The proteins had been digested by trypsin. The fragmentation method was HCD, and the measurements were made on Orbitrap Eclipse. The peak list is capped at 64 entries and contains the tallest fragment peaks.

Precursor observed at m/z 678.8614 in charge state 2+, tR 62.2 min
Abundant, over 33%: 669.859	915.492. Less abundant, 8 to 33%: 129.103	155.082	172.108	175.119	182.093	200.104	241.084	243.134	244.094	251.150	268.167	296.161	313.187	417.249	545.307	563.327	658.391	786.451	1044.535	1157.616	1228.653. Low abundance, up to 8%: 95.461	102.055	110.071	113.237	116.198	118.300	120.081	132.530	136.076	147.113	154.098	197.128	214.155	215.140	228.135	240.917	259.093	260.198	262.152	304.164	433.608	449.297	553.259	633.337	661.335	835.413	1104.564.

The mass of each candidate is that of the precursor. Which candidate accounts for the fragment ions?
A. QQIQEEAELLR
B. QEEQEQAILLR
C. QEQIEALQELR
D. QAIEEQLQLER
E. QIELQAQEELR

QAIEEQLQLER, option D. The matched b and y ions number 2 for A, 2 for B, 5 for C, 12 for D and 3 for E.

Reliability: near certain, 99%
Fragment matches:
175.119  y1
304.164  y2
417.249  y3
545.307  y4
658.391  y5
786.451  y6
915.492  y7
1044.535  y8
1157.616  y9
1228.653  y10
200.104  b2
313.187  b3
182.093  b2-H2O
296.161  b3-NH3
553.259  b5-H2O
172.108  a2
669.859  precursor-H2O 2+
215.140  int. IE-CO
241.084  int. EE-H2O
243.134  int. IE
259.093  int. EE
102.055  immonium E